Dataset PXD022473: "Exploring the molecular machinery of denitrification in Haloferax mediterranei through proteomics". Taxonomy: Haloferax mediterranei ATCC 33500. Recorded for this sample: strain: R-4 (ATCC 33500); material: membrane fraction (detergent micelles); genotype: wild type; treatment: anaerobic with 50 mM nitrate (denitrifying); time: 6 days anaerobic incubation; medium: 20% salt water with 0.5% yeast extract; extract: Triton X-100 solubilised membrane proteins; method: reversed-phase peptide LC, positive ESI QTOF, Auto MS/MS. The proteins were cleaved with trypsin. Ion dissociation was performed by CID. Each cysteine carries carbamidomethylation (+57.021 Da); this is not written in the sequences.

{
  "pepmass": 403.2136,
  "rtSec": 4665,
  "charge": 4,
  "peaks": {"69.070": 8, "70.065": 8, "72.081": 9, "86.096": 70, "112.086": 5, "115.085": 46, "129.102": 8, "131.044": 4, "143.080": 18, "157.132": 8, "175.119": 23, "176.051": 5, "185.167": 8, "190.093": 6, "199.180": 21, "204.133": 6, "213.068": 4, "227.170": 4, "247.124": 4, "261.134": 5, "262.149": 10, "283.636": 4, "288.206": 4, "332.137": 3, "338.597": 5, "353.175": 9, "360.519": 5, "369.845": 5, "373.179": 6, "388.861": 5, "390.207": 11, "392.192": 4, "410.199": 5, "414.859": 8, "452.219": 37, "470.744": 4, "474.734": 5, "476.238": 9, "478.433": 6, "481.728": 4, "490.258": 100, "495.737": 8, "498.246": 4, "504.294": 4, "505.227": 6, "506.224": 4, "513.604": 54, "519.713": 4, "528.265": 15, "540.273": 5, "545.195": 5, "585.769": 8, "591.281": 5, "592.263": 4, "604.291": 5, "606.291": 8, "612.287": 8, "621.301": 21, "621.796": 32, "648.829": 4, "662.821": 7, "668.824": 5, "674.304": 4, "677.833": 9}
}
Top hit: AALIADVAASSVLQSR, carrying a calcium ion in place of two protons (+37.947 Da) at an undetermined site
Est. probability: 40%
Interpreted peaks:
- 72.08: Imm-V
- 86.10: Imm-L/I
- 112.09: Imm-R-17
- 115.09: a2
- 143.08: b2
- 175.12: y1
- 262.15: y2
- 373.18: y3-17
- 390.21: y3
- 585.77: y11(2+)
- 612.29: y12-18(2+)
- 621.30: y12(2+)
- 668.82: y13-18(2+)
- 674.30: b7-18
- 677.83: y13(2+)